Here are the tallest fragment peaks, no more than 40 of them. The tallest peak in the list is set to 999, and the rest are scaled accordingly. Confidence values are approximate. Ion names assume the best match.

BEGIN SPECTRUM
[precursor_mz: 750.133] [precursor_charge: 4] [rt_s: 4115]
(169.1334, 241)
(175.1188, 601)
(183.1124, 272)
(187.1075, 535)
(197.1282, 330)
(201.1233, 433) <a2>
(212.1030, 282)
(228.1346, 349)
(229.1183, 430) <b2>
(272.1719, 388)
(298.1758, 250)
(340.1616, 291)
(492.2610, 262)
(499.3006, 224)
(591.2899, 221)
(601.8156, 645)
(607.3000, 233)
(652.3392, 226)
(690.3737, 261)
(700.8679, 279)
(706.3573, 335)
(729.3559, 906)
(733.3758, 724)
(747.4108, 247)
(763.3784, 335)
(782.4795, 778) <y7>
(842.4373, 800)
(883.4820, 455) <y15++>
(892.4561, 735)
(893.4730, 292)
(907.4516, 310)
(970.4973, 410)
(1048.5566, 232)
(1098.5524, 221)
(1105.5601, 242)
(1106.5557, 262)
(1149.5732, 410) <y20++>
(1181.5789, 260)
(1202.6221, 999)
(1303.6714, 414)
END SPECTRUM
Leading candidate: LDLNMLSDSENPQHLELHEPPKVVDK
Probability: 60%
Alternatives: anything else, probability 40%

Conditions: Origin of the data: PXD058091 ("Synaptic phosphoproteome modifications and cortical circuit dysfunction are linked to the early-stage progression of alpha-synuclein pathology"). In terms of species, the sample is from Mus musculus. Experimental condition: strain: C57; material: sensorimotor cortex homogenate; treatment: alpha-synuclein preformed fibrils; time: 3 months post-injection; extract: phosphopeptide enrichment (PolyMAC). Digest: trypsin. The mass spectrometer used was Orbitrap Fusion Lumos, with HCD as the fragmentation method.